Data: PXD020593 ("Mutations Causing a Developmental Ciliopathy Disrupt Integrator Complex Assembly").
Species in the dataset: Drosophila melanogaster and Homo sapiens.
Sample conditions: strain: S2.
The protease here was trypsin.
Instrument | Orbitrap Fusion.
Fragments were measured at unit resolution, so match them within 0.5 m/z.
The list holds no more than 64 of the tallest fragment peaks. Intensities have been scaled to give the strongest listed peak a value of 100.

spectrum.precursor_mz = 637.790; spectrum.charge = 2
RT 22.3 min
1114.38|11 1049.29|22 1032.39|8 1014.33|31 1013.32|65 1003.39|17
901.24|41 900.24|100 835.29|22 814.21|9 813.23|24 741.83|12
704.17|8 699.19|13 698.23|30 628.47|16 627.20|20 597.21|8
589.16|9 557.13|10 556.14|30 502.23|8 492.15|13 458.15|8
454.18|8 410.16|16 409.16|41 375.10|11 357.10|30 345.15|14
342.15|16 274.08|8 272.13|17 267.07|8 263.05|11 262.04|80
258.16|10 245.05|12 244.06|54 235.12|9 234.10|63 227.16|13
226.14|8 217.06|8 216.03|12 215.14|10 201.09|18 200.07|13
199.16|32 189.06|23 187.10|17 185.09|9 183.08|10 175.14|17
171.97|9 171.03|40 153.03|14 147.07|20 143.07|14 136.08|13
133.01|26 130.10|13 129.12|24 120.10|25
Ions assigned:
* 147.07 = y1
* 262.04 = y2
* 409.16 = y3
* 556.14 = y4
* 627.20 = y5
* 698.23 = y6
* 813.23 = y7
* 900.24 = y8
* 1114.38 = y10
* 375.10 = b3
* 357.10 = b3-H2O
* 133.01 = a1
* 234.10 = a2
* 244.06 = b2-H2O or y2-H2O
* 1013.32 = y9 or b9
* 120.10 = immonium F
* 410.16 = y3 M+1
* 557.13 = y4 M+1
* 699.19 = y6 M+1
* 814.21 = y7 M+1
* 901.24 = y8 M+1
Sequence: C[+57.0215]TISDAAFFDK
Probability: 99%
Modified residues: carbamidomethylation on C1
Formula: C56H83N13O19S
Monoisotopic mass: 1273.5649 Da
Cleavages seen: 9 of 10
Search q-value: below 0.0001
Protein: Paired amphipathic helix protein Sin3a (Sin3A, A0A0B4K765)
Position in protein: 917-927
Species: Drosophila melanogaster
Observed mass: 1273.565 Da